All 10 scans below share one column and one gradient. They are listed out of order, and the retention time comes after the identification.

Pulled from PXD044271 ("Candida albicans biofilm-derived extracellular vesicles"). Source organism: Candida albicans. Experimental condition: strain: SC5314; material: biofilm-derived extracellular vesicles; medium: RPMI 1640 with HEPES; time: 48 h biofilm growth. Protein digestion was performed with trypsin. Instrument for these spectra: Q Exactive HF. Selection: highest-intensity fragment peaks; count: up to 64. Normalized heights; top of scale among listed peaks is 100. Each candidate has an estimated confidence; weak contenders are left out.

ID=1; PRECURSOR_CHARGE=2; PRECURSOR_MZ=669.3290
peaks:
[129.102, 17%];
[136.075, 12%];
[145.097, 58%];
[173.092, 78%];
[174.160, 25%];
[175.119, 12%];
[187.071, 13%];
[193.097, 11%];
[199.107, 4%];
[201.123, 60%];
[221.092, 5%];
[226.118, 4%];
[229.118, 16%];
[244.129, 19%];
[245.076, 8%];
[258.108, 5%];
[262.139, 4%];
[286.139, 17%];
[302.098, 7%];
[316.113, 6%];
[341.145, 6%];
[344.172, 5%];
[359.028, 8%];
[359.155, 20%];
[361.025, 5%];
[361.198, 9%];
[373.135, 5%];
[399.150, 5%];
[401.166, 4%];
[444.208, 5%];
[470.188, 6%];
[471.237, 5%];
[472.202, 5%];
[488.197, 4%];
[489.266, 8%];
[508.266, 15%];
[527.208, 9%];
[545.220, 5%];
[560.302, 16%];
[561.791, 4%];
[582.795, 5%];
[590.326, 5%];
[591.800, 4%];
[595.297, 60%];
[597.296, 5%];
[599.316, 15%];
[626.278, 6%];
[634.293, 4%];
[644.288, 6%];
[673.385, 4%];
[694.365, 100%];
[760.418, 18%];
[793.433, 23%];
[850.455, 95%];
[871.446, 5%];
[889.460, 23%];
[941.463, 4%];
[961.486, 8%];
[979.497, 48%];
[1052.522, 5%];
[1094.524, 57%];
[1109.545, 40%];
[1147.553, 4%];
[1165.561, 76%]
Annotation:
175.119: y1 +R
361.198: y2 +W
508.266: y3 +F
595.297: y4 +S
694.365: y5 +V
793.433: y6 +V
850.455: y7 +G
979.497: y8 +E
1094.524: y9 +D
1165.561: y10 +A
173.092: b2 +TA
244.129: b3 +A
359.155: b4 +D
488.197: b5 +E
545.220: b6 +G
644.288: b7 +V
344.172: y2-NH3
961.486: y8-H2O
1147.553: y10-H2O
226.118: b3-H2O
341.145: b4-H2O
470.188: b5-H2O
527.208: b6-H2O
626.278: b7-H2O
145.097: a2
187.071: internal AD
245.076: internal DE
258.108: internal AAD
286.139: internal EGV
302.098: internal DEG
316.113: internal ADE
373.135: internal ADEG
401.166: internal DEGV
Interpretation: TAADEGVVSFWR
Probability: 0.99
RT: 62.2 min

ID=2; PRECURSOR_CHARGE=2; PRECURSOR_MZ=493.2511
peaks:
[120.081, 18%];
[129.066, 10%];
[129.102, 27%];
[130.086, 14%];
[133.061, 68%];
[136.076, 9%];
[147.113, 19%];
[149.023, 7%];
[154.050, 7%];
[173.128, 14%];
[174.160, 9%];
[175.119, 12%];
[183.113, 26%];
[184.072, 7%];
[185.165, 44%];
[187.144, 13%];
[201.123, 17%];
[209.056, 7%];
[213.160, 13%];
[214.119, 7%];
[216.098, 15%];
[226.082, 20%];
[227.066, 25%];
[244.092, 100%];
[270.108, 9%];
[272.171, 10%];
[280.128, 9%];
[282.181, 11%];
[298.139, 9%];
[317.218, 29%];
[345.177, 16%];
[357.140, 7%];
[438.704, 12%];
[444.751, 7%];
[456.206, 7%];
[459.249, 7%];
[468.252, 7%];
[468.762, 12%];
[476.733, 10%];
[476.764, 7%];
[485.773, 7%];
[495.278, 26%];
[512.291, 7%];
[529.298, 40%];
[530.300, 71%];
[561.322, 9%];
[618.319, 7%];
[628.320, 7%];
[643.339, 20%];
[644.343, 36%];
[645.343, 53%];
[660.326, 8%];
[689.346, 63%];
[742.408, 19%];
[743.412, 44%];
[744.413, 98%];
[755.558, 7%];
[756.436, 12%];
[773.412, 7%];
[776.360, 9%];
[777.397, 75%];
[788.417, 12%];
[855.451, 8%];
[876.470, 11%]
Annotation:
147.113: y1 +K
317.218: y3 +GL
529.298: y5 +PD
643.339: y6 +N
742.408: y7 +V
244.092: b2 +DQ
129.102: y1-H2O
130.086: y1-NH3
226.082: b2-H2O
227.066: b2-NH3
216.098: a2
270.108: internal PDG
Interpretation: DQVNPDGLK
Probability: 0.99
RT: 36.3 min

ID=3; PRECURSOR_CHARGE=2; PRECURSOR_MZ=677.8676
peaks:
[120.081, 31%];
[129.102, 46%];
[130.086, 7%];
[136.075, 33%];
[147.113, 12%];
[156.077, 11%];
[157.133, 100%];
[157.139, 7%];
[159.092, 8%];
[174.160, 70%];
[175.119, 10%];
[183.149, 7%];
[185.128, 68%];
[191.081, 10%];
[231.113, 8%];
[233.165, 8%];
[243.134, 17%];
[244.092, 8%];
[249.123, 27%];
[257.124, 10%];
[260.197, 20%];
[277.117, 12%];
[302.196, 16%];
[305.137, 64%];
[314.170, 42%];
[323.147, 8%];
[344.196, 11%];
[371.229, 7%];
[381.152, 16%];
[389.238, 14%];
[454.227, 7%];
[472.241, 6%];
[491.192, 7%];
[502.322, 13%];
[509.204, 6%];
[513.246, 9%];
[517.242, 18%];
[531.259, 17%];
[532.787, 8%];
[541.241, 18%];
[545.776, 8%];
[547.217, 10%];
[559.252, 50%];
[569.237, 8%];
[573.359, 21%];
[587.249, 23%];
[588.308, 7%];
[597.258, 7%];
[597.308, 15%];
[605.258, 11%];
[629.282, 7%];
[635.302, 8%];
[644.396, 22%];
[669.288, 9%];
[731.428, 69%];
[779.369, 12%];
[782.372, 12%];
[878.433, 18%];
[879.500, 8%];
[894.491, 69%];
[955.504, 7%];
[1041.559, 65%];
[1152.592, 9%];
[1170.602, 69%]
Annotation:
147.113: y1 +K
260.197: y2 +L
389.238: y3 +E
502.322: y4 +L
573.359: y5 +A
644.396: y6 +A
731.428: y7 +S
894.491: y8 +Y
1041.559: y9 +F
1170.602: y10 +E
185.128: b2 +AI
314.170: b3 +E
782.372: b7
129.102: y1-H2O
130.086: y1-NH3
371.229: y3-H2O
1152.592: y10-H2O
157.133: a2
243.134: internal IE
249.123: internal EF-CO
277.117: internal EF
120.081: immonium F
136.075: immonium Y
Interpretation: AIEFYSAALELK
Probability: 0.99
RT: 66.3 min

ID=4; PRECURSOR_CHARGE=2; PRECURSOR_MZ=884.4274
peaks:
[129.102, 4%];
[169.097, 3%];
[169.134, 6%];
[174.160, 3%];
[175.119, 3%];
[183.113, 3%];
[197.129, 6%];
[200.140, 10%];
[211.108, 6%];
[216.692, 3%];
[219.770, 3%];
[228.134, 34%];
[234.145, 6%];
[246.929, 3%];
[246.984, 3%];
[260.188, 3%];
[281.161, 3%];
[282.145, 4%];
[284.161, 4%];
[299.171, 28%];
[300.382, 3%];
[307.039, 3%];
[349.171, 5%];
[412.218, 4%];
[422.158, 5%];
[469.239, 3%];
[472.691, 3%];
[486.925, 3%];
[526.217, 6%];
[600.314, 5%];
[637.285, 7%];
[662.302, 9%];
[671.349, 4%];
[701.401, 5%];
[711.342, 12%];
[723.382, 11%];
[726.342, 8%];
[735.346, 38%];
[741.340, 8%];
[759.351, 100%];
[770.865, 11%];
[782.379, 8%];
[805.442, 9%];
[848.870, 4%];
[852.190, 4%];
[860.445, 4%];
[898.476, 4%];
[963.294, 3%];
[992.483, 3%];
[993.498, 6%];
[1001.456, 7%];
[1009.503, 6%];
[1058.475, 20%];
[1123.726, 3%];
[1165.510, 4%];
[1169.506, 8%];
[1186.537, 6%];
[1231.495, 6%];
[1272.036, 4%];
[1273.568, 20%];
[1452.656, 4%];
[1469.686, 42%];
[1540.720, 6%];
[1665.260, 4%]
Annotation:
234.145: y2 +SK
349.171: y3 +D
662.302: y6 +PSE
759.351: y7 +P
1001.456: y10 +GGQ
1058.475: y11 +G
1186.537: y12 +Q
1273.568: y13 +S
637.285: y13^2+
1469.686: y15 +PV
735.346: y15^2+
1540.720: y16 +A
770.865: y16^2+
228.134: b2 +NL
299.171: b3 +A
1009.503: b11
129.102: y1-H2O
741.340: y7-H2O
1169.506: y12-NH3
1452.656: y15-NH3
726.342: y15-H2O^2+
211.108: b2-NH3
281.161: b3-H2O
282.145: b3-NH3
992.483: b11-NH3
200.140: a2
169.097: internal AP
169.134: internal PV-CO
197.129: internal PV
284.161: internal PVS
412.218: internal PVSQ
469.239: internal PVSQG
526.217: internal PPSED
Interpretation: NLAPVSQGGGQPPSEDSK
Probability: 0.99
RT: 37.8 min

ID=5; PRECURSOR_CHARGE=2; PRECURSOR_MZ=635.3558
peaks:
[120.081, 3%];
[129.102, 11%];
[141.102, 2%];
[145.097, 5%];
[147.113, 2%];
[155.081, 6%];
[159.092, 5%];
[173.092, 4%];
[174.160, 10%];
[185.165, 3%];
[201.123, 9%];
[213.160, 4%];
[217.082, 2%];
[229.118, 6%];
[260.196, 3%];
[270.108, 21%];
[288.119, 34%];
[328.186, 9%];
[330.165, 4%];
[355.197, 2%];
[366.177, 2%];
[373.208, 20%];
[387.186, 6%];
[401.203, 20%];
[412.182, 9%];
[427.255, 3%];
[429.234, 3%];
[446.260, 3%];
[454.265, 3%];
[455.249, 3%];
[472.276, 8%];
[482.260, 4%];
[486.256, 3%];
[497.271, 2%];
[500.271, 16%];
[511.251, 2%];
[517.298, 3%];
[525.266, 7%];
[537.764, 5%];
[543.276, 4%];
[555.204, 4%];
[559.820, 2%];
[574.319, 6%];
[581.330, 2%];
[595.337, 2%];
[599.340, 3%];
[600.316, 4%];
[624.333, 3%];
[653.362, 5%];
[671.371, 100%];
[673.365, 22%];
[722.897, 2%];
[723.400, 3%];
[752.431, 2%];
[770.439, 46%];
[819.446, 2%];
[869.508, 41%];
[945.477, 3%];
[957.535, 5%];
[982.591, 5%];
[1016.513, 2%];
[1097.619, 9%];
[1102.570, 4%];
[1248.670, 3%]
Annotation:
147.113: y1 +K
260.196: y2 +L
446.260: y4 +GE
517.298: y5 +A
574.319: y6 +G
671.371: y7 +P
770.439: y8 +V
869.508: y9 +V
982.591: y10 +I
1097.619: y11 +D
173.092: b2 +AT
288.119: b3 +D
401.203: b4 +I
500.271: b5 +V
599.340: b6 +V
129.102: y1-H2O
429.234: y4-NH3
653.362: y7-H2O
752.431: y8-H2O
155.081: b2-H2O
270.108: b3-H2O
482.260: b5-H2O
581.330: b6-H2O
145.097: a2
373.208: a4
472.276: a5
185.165: internal IV-CO
201.123: internal DI-CO
213.160: internal IV
217.082: internal TD
229.118: internal DI
328.186: internal DIV
330.165: internal TDI
412.182: internal PGAGE
427.255: internal DIVV
525.266: internal PGAGEL
Interpretation: ATDIVVPGAGELK
Probability: 0.99
RT: 54.1 min

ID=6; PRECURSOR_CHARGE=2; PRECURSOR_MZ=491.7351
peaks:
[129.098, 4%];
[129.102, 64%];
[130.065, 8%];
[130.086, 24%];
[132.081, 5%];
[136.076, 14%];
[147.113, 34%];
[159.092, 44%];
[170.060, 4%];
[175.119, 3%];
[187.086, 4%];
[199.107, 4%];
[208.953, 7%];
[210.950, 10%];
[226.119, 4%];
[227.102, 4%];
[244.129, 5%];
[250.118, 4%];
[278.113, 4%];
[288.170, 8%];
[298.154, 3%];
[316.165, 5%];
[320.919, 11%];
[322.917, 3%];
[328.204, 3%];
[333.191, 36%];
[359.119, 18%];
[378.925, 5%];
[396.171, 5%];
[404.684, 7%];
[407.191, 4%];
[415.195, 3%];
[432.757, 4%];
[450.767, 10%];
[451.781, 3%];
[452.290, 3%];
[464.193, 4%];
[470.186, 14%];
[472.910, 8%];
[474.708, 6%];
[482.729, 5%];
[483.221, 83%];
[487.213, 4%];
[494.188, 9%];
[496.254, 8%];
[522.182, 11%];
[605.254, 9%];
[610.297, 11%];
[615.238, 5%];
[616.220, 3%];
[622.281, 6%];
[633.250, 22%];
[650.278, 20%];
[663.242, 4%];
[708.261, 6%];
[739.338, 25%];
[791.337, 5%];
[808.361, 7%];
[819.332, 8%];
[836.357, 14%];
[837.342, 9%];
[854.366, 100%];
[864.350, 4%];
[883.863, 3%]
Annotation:
147.113: y1 +K
333.191: y2 +W
496.254: y3 +Y
610.297: y4 +N
739.338: y5 +E
854.366: y6 +D
244.129: b2 +KD
487.213: b4 +EN
650.278: b5 +Y
836.357: b6 +W
129.102: y1-H2O
130.086: y1-NH3
316.165: y2-NH3
837.342: y6-NH3
226.119: b2-H2O
227.102: b2-NH3
470.186: b4-NH3
633.250: b5-NH3
819.332: b6-NH3
622.281: a5
808.361: a6
482.729: prec-H2O^2+
483.221: prec-NH3^2+
250.118: internal NY-CO
278.113: internal NY
359.119: internal DEN
464.193: internal NYW
522.182: internal DENY
136.076: immonium Y
159.092: immonium W
Interpretation: KDENYWK
Probability: 0.99
RT: 29.4 min

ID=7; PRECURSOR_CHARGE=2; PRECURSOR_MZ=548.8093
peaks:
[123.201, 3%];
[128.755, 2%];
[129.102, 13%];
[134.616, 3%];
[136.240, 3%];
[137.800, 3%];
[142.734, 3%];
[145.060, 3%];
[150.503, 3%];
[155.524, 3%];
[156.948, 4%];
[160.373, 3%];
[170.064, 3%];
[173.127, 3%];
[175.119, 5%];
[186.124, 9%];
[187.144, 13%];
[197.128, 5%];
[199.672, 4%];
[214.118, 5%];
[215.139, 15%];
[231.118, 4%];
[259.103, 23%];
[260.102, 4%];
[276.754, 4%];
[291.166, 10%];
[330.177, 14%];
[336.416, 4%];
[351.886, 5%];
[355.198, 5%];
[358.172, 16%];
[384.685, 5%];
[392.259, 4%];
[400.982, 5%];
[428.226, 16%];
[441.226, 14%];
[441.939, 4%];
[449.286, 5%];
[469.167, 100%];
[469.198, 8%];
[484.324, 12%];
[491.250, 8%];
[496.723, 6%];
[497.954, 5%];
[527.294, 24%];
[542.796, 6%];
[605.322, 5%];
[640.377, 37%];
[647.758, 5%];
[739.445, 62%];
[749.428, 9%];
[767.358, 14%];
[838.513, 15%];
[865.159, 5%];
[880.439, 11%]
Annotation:
291.166: y3 +GSK
428.226: y4 +H
527.294: y5 +V
640.377: y6 +I
739.445: y7 +V
838.513: y8 +V
145.060: b2 +GS
259.103: b3 +N
358.172: b4 +V
129.102: y1-H2O
330.177: a4
449.286: internal VIVH
Interpretation: GSNVVIVHGSK
Probability: 0.99
RT: 28.8 min

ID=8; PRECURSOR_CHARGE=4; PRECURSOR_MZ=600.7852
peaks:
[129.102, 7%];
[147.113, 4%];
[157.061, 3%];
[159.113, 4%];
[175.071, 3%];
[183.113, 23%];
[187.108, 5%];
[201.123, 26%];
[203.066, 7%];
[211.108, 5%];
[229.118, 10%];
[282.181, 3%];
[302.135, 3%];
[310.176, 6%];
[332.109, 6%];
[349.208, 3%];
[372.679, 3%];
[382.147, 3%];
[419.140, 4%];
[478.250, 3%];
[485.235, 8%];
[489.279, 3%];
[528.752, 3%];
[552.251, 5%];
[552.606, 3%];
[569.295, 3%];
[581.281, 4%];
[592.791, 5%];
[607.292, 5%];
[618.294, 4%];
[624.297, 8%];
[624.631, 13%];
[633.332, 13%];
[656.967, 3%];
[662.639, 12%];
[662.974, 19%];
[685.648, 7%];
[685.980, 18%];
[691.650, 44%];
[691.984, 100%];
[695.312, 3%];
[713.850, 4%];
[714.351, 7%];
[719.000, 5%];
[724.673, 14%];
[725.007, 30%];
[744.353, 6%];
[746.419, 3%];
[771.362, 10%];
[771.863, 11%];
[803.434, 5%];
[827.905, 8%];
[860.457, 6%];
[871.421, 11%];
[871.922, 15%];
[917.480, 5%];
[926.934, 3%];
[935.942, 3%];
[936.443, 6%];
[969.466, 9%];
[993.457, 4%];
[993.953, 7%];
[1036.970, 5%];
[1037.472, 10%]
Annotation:
147.113: y1 +K
349.208: y3 +TT
478.250: y4 +E
607.292: y5 +E
744.353: y6 +H
372.679: y6^2+
969.466: y8 +PQ
485.235: y8^2+
528.752: y9^2+ +S
713.850: y12^2+ +KQN
771.362: y13^2+ +D
827.905: y14^2+ +I
871.421: y15^2+ +S
581.281: y15^3+
935.942: y16^2+ +E
624.297: y16^3+
993.457: y17^2+ +D
662.639: y17^3+
1036.970: y18^2+ +S
691.650: y18^3+
724.673: y19^3+ +V
229.118: b2 +EV
129.102: y1-H2O
926.934: y16-H2O^2+
211.108: b2-H2O
310.176: b3-H2O
201.123: a2
302.135: internal VSD
332.109: internal SDE
419.140: internal SDES
624.631: y16^3+ isotope
662.974: y17^3+ isotope
691.984: y18^3+ isotope
725.007: y19^3+ isotope
771.863: y13^2+ isotope
871.922: y15^2+ isotope
936.443: y16^2+ isotope
993.953: y17^2+ isotope
1037.472: y18^2+ isotope
Interpretation: EVVSDESIDKQNSPQHEETTK
Probability: 0.99
RT: 31.6 min

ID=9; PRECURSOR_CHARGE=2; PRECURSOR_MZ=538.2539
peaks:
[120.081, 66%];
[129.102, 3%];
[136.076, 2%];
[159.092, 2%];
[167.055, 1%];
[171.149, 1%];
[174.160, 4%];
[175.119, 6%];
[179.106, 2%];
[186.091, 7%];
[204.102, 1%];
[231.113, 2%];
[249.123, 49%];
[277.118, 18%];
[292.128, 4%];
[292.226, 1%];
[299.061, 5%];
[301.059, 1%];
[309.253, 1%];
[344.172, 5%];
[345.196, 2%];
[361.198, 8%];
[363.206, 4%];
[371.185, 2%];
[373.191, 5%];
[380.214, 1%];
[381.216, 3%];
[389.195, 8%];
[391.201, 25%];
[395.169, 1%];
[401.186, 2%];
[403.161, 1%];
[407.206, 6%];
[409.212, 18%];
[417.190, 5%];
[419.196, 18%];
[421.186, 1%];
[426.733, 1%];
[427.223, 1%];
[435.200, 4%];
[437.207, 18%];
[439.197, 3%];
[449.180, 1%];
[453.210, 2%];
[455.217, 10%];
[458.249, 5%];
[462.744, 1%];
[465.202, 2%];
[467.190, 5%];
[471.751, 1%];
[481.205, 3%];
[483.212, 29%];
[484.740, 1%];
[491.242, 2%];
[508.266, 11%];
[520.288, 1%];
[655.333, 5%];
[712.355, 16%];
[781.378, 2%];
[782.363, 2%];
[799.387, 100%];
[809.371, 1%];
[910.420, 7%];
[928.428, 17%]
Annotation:
175.119: y1 +R
361.198: y2 +W
508.266: y3 +F
655.333: y4 +F
712.355: y5 +G
799.387: y6 +S
928.428: y7 +E
277.118: b2 +FE
344.172: y2-NH3
491.242: y3-NH3
781.378: y6-H2O
782.363: y6-NH3
910.420: y7-H2O
403.161: b4-H2O
249.123: a2
292.128: internal SGF
439.197: internal SGFF
120.081: immonium F
159.092: immonium W
Interpretation: FESGFFWR
Probability: 0.99
RT: 63.7 min

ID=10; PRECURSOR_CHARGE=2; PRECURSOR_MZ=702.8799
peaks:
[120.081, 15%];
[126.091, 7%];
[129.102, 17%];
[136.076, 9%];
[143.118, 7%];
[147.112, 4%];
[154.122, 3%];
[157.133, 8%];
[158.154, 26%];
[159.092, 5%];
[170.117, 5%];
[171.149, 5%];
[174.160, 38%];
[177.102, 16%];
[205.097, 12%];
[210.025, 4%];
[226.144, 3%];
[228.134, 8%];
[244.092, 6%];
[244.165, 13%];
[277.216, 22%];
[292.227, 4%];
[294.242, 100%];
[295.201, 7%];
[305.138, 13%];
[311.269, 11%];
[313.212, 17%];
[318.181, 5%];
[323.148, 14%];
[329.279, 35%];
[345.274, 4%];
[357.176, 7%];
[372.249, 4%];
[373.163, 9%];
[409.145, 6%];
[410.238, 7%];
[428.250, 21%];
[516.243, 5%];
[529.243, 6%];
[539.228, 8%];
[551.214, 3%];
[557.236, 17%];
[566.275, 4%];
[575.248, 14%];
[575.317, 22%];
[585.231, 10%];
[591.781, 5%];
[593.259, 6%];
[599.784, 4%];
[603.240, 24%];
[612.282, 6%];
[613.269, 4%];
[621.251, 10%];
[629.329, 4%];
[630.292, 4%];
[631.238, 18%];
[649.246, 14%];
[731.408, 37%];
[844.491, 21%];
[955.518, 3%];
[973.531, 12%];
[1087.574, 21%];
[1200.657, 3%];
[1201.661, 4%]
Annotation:
147.112: y1 +K
244.165: y2 +P
428.250: y4 +PS
575.317: y5 +F
731.408: y7 +GV
844.491: y8 +L
973.531: y9 +E
1087.574: y10 +N
1200.657: y11 +L
205.097: b2 +GF
318.181: b3 +L
129.102: y1-H2O
410.238: y4-H2O
955.518: y9-H2O
177.102: a2
357.176: internal LNE
120.081: immonium F
1201.661: y11 isotope
Interpretation: GFLNELGVFPSPK
Probability: 0.99
RT: 71.8 min